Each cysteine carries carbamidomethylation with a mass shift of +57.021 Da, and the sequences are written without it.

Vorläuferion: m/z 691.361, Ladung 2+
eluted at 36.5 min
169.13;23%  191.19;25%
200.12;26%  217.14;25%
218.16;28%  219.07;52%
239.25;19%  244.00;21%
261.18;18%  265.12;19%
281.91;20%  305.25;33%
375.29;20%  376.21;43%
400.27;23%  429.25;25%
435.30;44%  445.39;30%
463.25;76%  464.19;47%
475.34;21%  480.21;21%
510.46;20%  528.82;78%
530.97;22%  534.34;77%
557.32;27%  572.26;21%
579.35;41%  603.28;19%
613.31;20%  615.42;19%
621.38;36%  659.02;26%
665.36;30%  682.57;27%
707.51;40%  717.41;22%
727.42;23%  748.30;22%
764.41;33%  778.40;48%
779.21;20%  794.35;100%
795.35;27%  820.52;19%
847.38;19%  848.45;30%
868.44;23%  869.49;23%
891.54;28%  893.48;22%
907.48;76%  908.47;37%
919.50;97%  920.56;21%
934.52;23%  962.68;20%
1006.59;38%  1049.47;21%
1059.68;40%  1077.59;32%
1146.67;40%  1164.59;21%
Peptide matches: {"(pyro)-QITHAMELVASAK": "99%"}
PTMs: cyclisation to pyroglutamate on the N-terminus; Matched intensity: 49%; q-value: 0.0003; Precursor neutral mass: 1380.707 Da; Stretches of unproven order: Q1-I2, A12-K13
Peak annotations: 794.35 b7 | 919.50 y9 | 528.82 y10^2 | 534.34 b5 | 907.48 b8 | 463.25 b4 | 435.30 a4 | 376.21 y4 | 579.35 y11^2 | 1006.59 b9 | 908.47 b8 isotope | 305.25 y3 | 1077.59 b10 | 848.45 y8 | 665.36 b6 | 218.16 y2 | 682.57 precursor-H2O^2 | 795.35 b7 isotope | 200.12 y2-H2O | 717.41 y7 | 475.34 y5 | 920.56 y9 isotope | 1164.59 b11

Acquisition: Sample details: organism: enrichment culture (Acetobacterium wieringae and Comamonas sp.); material: cells; medium: H2/bicarbonate minimal medium; treatment: isoprene; time: 10 days. Cleaved with trypsin. Instrument and fragmentation method: Orbitrap Fusion Lumos, HCD. MS2 resolution: low (0.5 m/z tolerance).